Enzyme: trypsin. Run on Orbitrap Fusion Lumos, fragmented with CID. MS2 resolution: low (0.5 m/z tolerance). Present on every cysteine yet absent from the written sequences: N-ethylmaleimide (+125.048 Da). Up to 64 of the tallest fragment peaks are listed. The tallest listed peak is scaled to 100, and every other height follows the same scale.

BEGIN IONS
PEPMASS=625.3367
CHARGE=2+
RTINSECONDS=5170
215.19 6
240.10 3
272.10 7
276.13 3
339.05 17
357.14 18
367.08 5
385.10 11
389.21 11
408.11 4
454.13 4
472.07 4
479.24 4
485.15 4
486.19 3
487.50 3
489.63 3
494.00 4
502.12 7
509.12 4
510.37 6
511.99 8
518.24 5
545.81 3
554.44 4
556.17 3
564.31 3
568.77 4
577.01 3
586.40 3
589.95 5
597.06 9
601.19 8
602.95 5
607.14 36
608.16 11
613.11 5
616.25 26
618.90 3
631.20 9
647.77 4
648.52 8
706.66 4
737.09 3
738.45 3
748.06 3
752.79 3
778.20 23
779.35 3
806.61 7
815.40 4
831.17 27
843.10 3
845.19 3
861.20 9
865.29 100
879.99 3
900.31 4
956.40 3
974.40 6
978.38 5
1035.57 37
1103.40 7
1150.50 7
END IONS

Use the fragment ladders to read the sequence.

With a charge of 2+, the precursor at m/z 625.3367 amounts to 1248.659 Da as a neutral molecule.

y ladder (C-terminus first), start = water + proton (19.018):
y2 276.13: +257.11 = a mass that would fit A + W, or E + K/Q, or R + T
y3 389.21: +113.08 = L/I
y4 502.12: +112.91 = L/I
y5 631.20: +129.08 = E
y6 778.20: +147.00 = F
y7 865.29: +87.09 = S
y8 978.38: +113.09 = L/I
y9 1035.57: +57.19 = G
y10 1150.50: +114.93 = D
Remainder from the last y ion to MH+: 99.17 = V

b ions: N-terminus first, starting mass one proton (1.007):
b2 215.19: +214.18 = a mass that would fit D + V, or L/I + T
b3 272.10: +56.91 = G
b4 385.10: +113.00 = L/I
b5 472.07: +86.97 = S
b ion 861.20: +389.13 = an open gap
b ion 974.40: +113.20 = L/I
b ion 1103.40: +129.00 = E
Spacing between the final b ion and MH+ minus water: 128.26 = K/Q

With a calculated mass of 1248.660 Da, VDGLSFEILEK is the matched peptide. These steps cannot tell L from I or K from Q.

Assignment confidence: 99%
Explained peaks:
215.19 b2+
272.10 b3+
276.13 y2+
357.14 a4+
367.08 b4-H2O+
385.10 b4+
389.21 y3+
454.13 b5-H2O+
472.07 b5+
485.15 y4-NH3+
502.12 y4+
601.19 b6-H2O+
616.25 precursor-H2O++
631.20 y5+
778.20 y6+
779.35 y6+ 13C
861.20 b8+
865.29 y7+
956.40 b9-H2O+
974.40 b9+
978.38 y8+
1035.57 y9+
1103.40 b10+
1150.50 y10+